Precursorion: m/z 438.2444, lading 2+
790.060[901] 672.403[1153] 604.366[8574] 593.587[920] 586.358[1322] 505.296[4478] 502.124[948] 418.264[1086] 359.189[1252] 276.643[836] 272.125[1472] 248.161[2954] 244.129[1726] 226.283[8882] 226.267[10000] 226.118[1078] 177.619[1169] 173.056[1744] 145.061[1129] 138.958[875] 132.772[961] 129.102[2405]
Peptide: DGVVSGLTK - 99%
Mods: none
Molecular formula: C37H66N10O14
Error: -2.0 ppm
Matched intensity: 48%
Backbone bonds with an ion: 5 of 8
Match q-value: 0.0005
Species: Chlamydomonas reinhardtii
Interpreted peaks:
129.102 y1-H2O
145.061 a2
173.056 b2
244.129 a3
248.161 y2
272.125 b3
418.264 y4
505.296 y5
586.358 y6-H2O
604.366 y6

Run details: Species in the dataset: Synechocystis sp. PCC 6803 and Chlamydomonas reinhardtii. For digestion, trypsin was used. The fragments were produced by HCD.